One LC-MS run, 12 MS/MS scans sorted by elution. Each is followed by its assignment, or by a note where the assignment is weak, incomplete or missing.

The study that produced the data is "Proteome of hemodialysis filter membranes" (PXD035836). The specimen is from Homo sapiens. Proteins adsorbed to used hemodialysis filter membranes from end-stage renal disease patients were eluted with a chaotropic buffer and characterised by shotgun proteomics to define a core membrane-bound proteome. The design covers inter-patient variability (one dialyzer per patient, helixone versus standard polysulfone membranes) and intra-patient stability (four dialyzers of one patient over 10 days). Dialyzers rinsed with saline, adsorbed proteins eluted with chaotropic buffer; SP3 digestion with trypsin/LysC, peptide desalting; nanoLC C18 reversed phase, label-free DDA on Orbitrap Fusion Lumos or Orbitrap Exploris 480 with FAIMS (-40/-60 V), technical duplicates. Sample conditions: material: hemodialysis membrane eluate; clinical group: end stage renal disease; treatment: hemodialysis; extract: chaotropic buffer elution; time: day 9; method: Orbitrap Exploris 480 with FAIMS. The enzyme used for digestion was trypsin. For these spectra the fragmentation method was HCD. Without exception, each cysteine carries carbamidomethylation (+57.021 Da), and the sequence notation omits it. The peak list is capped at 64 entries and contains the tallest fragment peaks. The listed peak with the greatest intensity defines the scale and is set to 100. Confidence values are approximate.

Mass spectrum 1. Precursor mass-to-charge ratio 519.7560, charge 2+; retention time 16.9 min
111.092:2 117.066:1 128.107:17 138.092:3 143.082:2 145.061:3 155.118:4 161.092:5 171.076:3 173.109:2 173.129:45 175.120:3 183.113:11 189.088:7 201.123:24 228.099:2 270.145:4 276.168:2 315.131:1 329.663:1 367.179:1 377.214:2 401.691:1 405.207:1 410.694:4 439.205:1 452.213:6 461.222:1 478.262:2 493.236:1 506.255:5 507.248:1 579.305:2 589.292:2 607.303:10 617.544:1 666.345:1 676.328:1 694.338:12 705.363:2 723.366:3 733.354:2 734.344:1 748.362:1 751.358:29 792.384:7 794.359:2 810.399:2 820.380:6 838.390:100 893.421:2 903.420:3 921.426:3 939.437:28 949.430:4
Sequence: VTSGSTT[Formyl]TTR, probability 35%; or VTSGSTTT[Formyl]TR, probability 25%; or VTSGST[Formyl]TTTR, probability 25%; or other, probability 15%
These differ only in where the modification sits.
Organism: Homo sapiens
Peaks accounted for (top candidate): 838.390 (y8) | 173.129 (a2) | 751.358 (y7) | 939.437 (y9) | 201.123 (b2) | 694.338 (y6) | 183.113 (b2-18) | 607.303 (y5) | 189.088 (internal-TS) | 820.380 (y8-18) | 161.092 (internal-TS-28) | 506.255 (y4) | 410.694 (y8-18^2+) | 270.145 (b3-18) | 171.076 (internal-TS-18) | 921.426 (y9-18) | 145.061 (internal-SG) | 175.120 (y1) | 733.354 (y7-18) | 377.214 (y3) | 589.292 (y5-18) | 276.168 (y2) | 117.066 (internal-SG-28) | 461.222 (y9-18^2+) | 367.179 (y7-18^2+) | 676.328 (y6-18)

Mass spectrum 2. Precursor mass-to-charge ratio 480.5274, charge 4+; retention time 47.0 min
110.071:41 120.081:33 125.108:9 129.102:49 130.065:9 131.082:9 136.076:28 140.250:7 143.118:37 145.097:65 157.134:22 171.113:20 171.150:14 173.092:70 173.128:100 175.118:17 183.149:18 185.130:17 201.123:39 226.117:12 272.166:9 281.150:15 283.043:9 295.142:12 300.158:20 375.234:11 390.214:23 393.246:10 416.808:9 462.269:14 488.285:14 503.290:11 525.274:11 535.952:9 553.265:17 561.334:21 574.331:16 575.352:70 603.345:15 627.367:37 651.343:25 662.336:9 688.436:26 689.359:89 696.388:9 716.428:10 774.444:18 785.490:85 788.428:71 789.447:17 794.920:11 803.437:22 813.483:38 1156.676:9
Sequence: LSINTHPS[Formyl]QKPLSITVR, probability 70%; or LSINTHPSQK[Formyl]PLSITVR, probability 10%; or other, probability 20%
These differ only in where the modification sits.
Peaks accounted for (top candidate): 173.128 (a2) | 785.490 (y7) | 575.352 (y5) | 110.071 (H immonium) | 201.123 (b2) | 627.367 (y11^2+) | 688.436 (y6) | 803.437 (y14^2+) | 175.118 (y1) | 794.920 (y14-17^2+) | 375.234 (y3) | 393.246 (y7^2+) | 1156.676 (y10) | 535.952 (y14^3+)

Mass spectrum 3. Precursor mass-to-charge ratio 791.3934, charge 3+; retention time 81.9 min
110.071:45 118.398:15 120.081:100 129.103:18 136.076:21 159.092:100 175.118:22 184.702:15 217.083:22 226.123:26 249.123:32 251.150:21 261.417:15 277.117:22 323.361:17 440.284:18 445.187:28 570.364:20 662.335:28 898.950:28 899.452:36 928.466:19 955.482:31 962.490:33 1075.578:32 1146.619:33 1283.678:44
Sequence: EFWLGNDNIHALTAQGTSELR, probability 90%
PTMs: none | Calculated monoisotopic mass: 2371.1557 Da | Mass error: +1.1 ppm | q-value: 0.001 | Organism: Homo sapiens
Peaks accounted for: 120.081 (F immonium) | 159.092 (W immonium) | 110.071 (H immonium) | 1283.678 (y12) | 899.452 (y17^2+ M+1) | 962.490 (y9) | 1146.619 (y11) | 1075.578 (y10) | 249.123 (a2) | 955.482 (y18^2+) | 445.187 (b3-18) | 662.335 (y6) | 898.950 (y17^2+) | 217.083 (internal-SE) | 277.117 (b2) | 175.118 (y1) | 251.150 (internal-IH)

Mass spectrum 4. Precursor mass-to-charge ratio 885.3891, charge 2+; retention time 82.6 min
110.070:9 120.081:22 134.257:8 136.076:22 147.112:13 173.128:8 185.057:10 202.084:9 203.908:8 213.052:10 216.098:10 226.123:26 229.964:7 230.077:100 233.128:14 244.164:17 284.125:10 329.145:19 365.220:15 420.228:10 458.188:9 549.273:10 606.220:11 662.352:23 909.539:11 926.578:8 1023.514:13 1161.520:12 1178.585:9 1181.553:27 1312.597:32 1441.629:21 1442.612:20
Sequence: DNVEMDT[Formyl]FQIECLK, probability 85%; or other, probability 15%
PTMs: formylation on T7 | Calculated monoisotopic mass: 1768.7648 Da | Mass error: -0.6 ppm | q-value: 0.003 | Organism: Homo sapiens
Peaks accounted for: 230.077 (b2) | 1312.597 (y10) | 1181.553 (y9) | 662.352 (y5) | 120.081 (F immonium) | 1441.629 (y11) | 329.145 (b3) | 147.112 (y1) | 213.052 (b2-17) | 420.228 (y3) | 549.273 (y4) | 202.084 (a2) | 458.188 (b4)

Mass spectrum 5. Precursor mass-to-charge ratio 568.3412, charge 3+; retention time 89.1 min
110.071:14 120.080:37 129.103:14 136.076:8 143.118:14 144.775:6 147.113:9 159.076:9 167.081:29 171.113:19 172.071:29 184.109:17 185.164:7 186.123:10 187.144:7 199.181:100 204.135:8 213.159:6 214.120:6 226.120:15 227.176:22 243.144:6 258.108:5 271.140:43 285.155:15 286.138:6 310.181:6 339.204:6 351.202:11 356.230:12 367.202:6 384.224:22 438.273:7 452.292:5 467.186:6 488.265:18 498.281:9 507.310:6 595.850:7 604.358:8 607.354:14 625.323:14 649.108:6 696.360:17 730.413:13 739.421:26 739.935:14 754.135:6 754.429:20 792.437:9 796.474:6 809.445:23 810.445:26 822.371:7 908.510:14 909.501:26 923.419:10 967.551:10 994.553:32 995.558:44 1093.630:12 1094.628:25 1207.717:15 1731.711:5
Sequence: KP[Oxidation]VPEEKVAVPVPVAK, probability 20%; or KPVP[Oxidation]EEKVAVPVPVAK, probability 20%; or other, probability 60%
These differ only in where the modification sits.
Peaks accounted for (top candidate): 994.553 (b9) | 171.113 (b3^2+) | 696.360 (b6) | 129.103 (y1-18) | 1093.630 (b10) | 147.113 (y1) | 595.850 (b11^2+) | 438.273 (b4)

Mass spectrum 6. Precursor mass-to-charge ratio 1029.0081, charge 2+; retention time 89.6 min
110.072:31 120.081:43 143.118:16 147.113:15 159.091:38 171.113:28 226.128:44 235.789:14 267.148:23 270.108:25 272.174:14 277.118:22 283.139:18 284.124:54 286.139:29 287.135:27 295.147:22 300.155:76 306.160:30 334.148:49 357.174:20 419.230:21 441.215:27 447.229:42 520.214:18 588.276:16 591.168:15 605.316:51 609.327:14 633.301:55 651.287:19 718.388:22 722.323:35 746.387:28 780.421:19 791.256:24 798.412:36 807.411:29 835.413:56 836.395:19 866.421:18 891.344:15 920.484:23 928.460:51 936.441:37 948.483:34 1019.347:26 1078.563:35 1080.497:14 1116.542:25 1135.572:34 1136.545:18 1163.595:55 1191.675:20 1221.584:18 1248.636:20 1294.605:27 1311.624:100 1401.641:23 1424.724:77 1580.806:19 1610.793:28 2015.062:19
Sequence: LGEFWLGNDNIHALTAQGT, probability 90%
PTMs: none | Calculated monoisotopic mass: 2056.0014 Da | Mass error: +0.1 ppm | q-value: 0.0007 | Organism: Homo sapiens
Peaks accounted for: 1311.624 (y13) | 1424.724 (y14) | 300.155 (b3) | 633.301 (b5) | 120.081 (F immonium) | 447.229 (b4) | 159.091 (W immonium) | 798.412 (y8) | 110.072 (H immonium) | 1610.793 (y15) | 171.113 (b2) | 746.387 (b6) | 287.135 (y3-18) | 1294.605 (y13-17) | 718.388 (a6) | 419.230 (a4) | 1580.806 (b14) | 143.118 (a2)

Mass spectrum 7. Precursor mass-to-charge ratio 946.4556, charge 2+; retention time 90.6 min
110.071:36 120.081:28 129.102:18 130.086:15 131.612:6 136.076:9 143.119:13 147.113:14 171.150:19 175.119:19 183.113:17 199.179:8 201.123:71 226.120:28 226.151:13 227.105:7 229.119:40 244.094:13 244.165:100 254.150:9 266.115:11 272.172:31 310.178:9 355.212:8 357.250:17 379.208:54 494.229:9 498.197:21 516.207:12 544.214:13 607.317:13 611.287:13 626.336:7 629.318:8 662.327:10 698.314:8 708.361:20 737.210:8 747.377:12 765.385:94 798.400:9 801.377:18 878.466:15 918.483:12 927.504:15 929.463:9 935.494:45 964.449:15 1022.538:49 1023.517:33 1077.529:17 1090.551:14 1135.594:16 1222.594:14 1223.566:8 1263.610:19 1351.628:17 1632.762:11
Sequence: [Glu->pyro-Glu]-EGPYSISVLYGDEEVPR, probability 75%; or other, probability 25%
Peaks accounted for: 272.172 (y2) | 498.197 (b5-18) | 1263.610 (b12) | 175.119 (y1) | 801.377 (y7) | 1077.529 (y9) | 964.449 (y8) | 611.287 (b6-18) | 516.207 (b5) | 266.115 (b3) | 136.076 (Y immonium) | 698.314 (b7-18) | 629.318 (y5)

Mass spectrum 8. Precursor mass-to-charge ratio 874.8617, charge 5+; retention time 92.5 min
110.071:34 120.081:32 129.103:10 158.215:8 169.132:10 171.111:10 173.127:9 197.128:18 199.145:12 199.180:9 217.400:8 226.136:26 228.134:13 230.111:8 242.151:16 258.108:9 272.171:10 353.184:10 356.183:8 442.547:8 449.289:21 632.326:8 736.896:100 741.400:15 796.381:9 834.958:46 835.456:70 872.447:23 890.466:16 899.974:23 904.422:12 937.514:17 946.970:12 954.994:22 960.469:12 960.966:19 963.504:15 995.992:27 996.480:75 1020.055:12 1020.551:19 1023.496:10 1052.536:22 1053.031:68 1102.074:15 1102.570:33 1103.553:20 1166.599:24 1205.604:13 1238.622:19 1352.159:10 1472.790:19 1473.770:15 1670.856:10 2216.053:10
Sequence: VVLHPDFNIQN[Deamidated]YNHDIALVQLQEPVPLGPHVMPVCLPR, probability 25%; or VVLHPDFNIQNYN[Deamidated]HDIALVQLQEPVPLGPHVMPVCLPR, probability 25%; or VVLHPDFN[Deamidated]IQNYNHDIALVQLQEPVPLGPHVMPVCLPR, probability 20%; or VVLHPDFNIQ[Deamidated]NYNHDIALVQLQEPVPLGPHVMPVCLPR, probability 10%; or other, probability 20%
These differ only in where the modification sits.
Peaks accounted for (top candidate): 736.896 (y13^2+) | 996.480 (b17^2+) | 835.456 (y15^2+ M+1) | 1053.031 (b18^2+) | 834.958 (y15^2+) | 110.071 (H immonium) | 1102.570 (b19^2+) | 120.081 (F immonium) | 1166.599 (b20^2+) | 872.447 (y7) | 954.994 (y17-17^2+) | 449.289 (b4) | 960.966 (b16^2+) | 1020.551 (y18^2+ M+1) | 1472.790 (y13) | 197.128 (internal-PV) | 242.151 (internal-IQ) | 890.466 (y16-18^2+) | 963.504 (y17^2+) | 741.400 (y6) | 1205.604 (y10) | 228.134 (internal-NI) | 1020.055 (y18^2+) | 904.422 (b15^2+) | 199.145 (b2) | 169.132 (internal-PV-28) | 171.111 (internal-LG) | 272.171 (y2) | 258.108 (internal-QE)

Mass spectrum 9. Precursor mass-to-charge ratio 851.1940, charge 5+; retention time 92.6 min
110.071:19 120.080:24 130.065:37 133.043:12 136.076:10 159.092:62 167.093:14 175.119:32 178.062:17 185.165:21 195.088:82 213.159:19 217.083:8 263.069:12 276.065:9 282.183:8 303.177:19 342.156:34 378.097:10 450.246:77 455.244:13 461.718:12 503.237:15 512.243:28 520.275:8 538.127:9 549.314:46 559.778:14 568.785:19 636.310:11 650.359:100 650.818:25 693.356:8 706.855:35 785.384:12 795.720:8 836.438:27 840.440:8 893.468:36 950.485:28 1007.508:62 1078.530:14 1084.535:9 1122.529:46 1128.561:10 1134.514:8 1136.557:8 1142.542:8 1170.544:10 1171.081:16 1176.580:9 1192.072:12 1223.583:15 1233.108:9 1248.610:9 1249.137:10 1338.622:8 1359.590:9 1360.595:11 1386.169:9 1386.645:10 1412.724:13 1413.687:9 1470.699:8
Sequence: GYFLSGWHTIYLPDCRPLTVLCDM[Oxidation]DTDGGGWTVFQR picked at isotope +2, probability 50%; or GYFLSGW[Oxidation]HTIYLPDCRPLTVLCDMDTDGGGWTVFQR picked at isotope +2, probability 20%; or GYFLSGWHTIYLP[Oxidation]DCRPLTVLCDMDTDGGGWTVFQR picked at isotope +2, probability 5%; or GYFLSGWHTIYLPDCRP[Oxidation]LTVLCDMDTDGGGWTVFQR picked at isotope +2, probability 5%; or other, probability 20%
These differ only in where the modification sits.
Organism: Homo sapiens
Peaks accounted for (top candidate): 650.359 (y5) | 450.246 (y3) | 1007.508 (y9) | 159.092 (W immonium) | 1122.529 (y10) | 549.314 (y4) | 893.468 (y7) | 175.119 (y1) | 950.485 (y8) | 836.438 (y6) | 120.080 (F immonium) | 185.165 (internal-VL-28) | 213.159 (internal-VL) | 110.071 (H immonium) | 303.177 (y2) | 1223.583 (y11) | 263.069 (internal-DM[Oxidation]) | 133.043 (C(cam) immonium) | 378.097 (internal-DM[Oxidation]D) | 136.076 (Y immonium) | 276.065 (internal-DC) | 538.127 (internal-CDM[Oxidation]D) | 217.083 (internal-DT) | 1338.622 (y12)

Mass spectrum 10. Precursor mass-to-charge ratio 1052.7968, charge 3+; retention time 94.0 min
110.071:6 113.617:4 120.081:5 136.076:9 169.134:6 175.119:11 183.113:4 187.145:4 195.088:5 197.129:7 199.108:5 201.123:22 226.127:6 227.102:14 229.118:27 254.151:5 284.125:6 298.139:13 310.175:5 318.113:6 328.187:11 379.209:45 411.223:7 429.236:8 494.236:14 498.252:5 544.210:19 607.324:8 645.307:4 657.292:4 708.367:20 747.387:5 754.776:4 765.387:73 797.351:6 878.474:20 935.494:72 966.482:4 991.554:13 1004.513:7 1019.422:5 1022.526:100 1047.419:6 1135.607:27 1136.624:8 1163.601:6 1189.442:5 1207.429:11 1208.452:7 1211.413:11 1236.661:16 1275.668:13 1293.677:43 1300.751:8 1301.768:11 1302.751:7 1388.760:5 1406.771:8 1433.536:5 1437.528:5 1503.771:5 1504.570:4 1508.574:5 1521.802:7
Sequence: EVVTSEDGS[Formyl]DCPEAMDLGTLSGIGTLDGFR, probability 80%; or other, probability 20%
Peaks accounted for: 1022.526 (y10) | 765.387 (y7) | 935.494 (y9) | 379.209 (y3) | 1293.677 (y13) | 229.118 (b2) | 1135.607 (y11) | 201.123 (a2) | 708.367 (y6) | 878.474 (y8) | 544.210 (internal-PEAMD) | 1236.661 (y12) | 494.236 (y4) | 227.102 (internal-PE) | 1275.668 (y13-18) | 298.139 (internal-PEA) | 1207.429 (b11) | 175.119 (y1) | 328.187 (b3) | 607.324 (y5) | 429.236 (b4) | 1406.771 (y14) | 411.223 (b4-18) | 1521.802 (y15) | 1004.513 (y10-18) | 318.113 (internal-AMD) | 1047.419 (b10) | 1433.536 (b13) | 1388.760 (y14-18) | 310.175 (b3-18) | 1503.771 (y15-18) | 1019.422 (a10) | 498.252 (b5-18) | 747.387 (y7-18) | 1189.442 (b11-18) | 120.081 (F immonium) | 199.108 (internal-PE-28) | 645.307 (b6) | 657.292 (internal-PEAMDL) | 966.482 (y19-18^2+) | 1504.570 (b14)

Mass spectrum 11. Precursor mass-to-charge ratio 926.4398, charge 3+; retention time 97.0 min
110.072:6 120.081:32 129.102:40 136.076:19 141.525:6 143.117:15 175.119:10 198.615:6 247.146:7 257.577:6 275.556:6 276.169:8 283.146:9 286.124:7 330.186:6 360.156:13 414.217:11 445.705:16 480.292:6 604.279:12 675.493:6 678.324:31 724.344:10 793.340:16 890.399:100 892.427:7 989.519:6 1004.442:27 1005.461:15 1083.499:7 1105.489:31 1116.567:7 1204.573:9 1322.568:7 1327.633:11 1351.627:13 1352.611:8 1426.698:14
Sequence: YFKPGMPFDLMVFVTNPDGS[Formyl]PAYR, probability 35%; or other, probability 65%
Peaks accounted for: 890.399 (y8) | 120.081 (F immonium) | 1105.489 (y10) | 678.324 (y6) | 1004.442 (y9) | 136.076 (Y immonium) | 445.705 (y8^2+) | 793.340 (y7) | 1426.698 (b12) | 1351.627 (y12) | 360.156 (internal-PFD) | 604.279 (y5-17) | 1327.633 (b11) | 414.217 (internal-KPGM) | 724.344 (b6) | 175.119 (y1) | 1204.573 (y11) | 283.146 (a2) | 276.169 (internal-FK) | 1083.499 (b9) | 286.124 (internal-PGM) | 247.146 (internal-VF)

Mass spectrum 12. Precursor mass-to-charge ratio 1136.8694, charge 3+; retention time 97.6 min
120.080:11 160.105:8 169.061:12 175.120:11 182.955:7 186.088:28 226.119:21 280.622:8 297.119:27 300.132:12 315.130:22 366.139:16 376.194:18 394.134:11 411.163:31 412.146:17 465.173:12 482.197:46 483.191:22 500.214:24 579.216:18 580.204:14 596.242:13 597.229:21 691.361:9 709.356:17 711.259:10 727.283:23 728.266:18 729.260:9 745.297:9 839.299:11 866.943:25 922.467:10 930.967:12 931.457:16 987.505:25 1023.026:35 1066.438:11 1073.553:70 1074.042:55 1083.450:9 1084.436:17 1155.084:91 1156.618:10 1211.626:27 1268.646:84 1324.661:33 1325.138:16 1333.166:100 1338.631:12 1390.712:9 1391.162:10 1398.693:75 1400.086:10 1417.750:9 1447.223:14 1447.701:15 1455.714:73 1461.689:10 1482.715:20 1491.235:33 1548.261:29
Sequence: EGQN[Ammonia-loss]ANM[Oxidation]ENLYTALQSIDRGEIVNMLEGSGR, probability 40%; or EGQNAN[Ammonia-loss]M[Oxidation]ENLYTALQSIDRGEIVNMLEGSGR, probability 35%; or other, probability 25%
These differ only in where the modification sits.
Peaks accounted for (top candidate): 1333.166 (y24^2+) | 1155.084 (y21^2+) | 1268.646 (y23^2+) | 1073.553 (y20^2+) | 1023.026 (y19^2+) | 1324.661 (y24-17^2+) | 411.163 (internal-QN[Ammonia-loss]AN) | 186.088 (internal-GQ) | 1211.626 (y22^2+) | 297.119 (b3-18) | 866.943 (y16^2+) | 987.505 (y18^2+) | 483.191 (b5) | 315.130 (b3) | 597.229 (b6) | 376.194 (y4) | 579.216 (b6-18) | 709.356 (y13^2+) | 412.146 (b4) | 580.204 (b6-17) | 930.967 (y17^2+) | 169.061 (b2-18) | 465.173 (b5-18) | 394.134 (b4-18) | 175.120 (y1) | 922.467 (y17-17^2+)